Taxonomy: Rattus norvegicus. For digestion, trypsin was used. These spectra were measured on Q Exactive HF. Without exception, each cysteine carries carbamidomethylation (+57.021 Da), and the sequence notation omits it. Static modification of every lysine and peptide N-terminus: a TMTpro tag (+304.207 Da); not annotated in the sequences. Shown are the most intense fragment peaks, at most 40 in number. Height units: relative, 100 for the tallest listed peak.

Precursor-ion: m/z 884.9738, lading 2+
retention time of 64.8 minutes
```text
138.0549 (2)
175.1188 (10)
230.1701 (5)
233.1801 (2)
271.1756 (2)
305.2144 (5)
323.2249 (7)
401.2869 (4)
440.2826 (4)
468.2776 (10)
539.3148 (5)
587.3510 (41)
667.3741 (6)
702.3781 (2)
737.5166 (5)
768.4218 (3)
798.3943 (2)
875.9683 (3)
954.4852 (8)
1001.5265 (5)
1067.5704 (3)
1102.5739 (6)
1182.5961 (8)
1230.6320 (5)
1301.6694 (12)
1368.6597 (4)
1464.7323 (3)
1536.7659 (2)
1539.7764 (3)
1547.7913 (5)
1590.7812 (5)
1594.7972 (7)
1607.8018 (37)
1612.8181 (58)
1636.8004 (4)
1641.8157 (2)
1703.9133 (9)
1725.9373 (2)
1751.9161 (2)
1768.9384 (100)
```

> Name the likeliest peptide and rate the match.
YAQTGEIDGELLR
Conf.: very strong, 99%

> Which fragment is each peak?
175.1188: y1+; 401.2869: y3+; 587.3510: y5+; 702.3781: y6+; 1001.5265: y9+; 1102.5739: y10+; 1230.6320: y11+; 1301.6694: y12+; 468.2776: b1+; 539.3148: b2+; 667.3741: b3+; 768.4218: b4+; 954.4852: b6+; 1067.5704: b7+; 1182.5961: b8+; 1368.6597: b10+; 271.1756: y2-NH3+; 440.2826: a1+; 875.9683: parent-H2O++; 1768.9384: parent+; 305.2144: intact tag

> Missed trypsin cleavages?
No missed cleavages.

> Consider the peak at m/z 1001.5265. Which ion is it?
The m/z 1001.5265 peak is y9+, meaning the last 9 residues (GEIDGELLR), charge 1+.